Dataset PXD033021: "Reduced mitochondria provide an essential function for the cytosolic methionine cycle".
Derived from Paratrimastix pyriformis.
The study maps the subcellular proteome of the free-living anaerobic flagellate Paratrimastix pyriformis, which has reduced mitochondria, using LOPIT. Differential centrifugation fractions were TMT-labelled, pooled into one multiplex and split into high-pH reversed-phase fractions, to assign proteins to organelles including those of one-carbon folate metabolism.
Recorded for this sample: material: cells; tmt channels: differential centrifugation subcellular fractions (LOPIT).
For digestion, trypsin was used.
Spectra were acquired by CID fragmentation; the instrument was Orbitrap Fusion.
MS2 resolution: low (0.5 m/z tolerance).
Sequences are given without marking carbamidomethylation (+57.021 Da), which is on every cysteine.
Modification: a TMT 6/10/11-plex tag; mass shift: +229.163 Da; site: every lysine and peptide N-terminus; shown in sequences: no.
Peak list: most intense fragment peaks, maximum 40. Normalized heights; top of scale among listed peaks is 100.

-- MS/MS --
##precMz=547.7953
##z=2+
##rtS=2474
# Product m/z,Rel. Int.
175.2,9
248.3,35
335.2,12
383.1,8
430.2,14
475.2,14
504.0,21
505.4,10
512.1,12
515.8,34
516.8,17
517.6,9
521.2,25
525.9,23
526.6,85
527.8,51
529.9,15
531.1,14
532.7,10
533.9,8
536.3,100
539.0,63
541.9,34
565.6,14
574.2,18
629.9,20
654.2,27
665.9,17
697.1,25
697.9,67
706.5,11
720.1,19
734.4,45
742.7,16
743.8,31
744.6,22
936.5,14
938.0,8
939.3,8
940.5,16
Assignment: NMVTGTSR [90%]
Elemental formula: C41[13C]4H80N13[15N]O15S
Share of listed intensity explained: 13%
Cleavages seen: 3 of 7
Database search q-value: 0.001
Source protein: Pheromone-regulated membrane protein 10 (PAPYR_5734, A0ABQ8UKQ8)
Location: 388-395
Matched peaks:
- 175.2: y1
- 521.2: y5
- 475.2: b2
- 574.2: b3
- 539.0: p-H2O^2+